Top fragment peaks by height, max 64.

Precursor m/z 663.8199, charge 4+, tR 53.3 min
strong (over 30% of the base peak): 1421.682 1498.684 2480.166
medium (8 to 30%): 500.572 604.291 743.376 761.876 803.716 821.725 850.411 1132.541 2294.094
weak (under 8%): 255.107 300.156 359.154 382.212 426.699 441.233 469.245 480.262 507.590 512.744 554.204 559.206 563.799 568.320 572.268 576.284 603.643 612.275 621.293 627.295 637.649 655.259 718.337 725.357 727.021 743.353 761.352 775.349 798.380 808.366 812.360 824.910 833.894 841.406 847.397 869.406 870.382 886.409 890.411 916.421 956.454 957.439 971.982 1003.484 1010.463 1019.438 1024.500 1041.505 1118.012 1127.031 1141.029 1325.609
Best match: TAADDRLPNSIPEEERDYYLER
Reliability: probable
Modified residues: none
Calculated monoisotopic mass: 2651.2463 Da
Share of listed intensity explained: 40%
Bond coverage: 8 of 21
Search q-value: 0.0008
Protein: succinate dehydrogenase (SAMN05444388_104260, A0A1M5MQF8)
Position in protein: 297-318
Species: Flavobacterium johnsoniae
Explained peaks: 359.154 = b4, 512.744 = b10-NH3++, 572.268 = y8++, 612.275 = b6-H2O, 725.357 = b7-H2O, 727.021 = y17+++, 743.376 = b7, 803.716 = y19+++, 841.406 = y13-NH3++, 1003.484 = y16-NH3++, 1041.505 = b10, 1498.684 = y11, 2294.094 = y18, 2480.166 = y20

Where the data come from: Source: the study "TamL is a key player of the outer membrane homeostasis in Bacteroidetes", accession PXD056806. Sample source (organism): Flavobacterium johnsoniae. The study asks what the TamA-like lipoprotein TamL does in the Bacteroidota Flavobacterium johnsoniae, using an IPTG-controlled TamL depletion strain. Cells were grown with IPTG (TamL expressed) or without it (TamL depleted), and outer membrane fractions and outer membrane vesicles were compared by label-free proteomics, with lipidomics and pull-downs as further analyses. Conditions of this sample: medium: CYE medium. The digestion used trypsin. The data come from timsTOF Pro.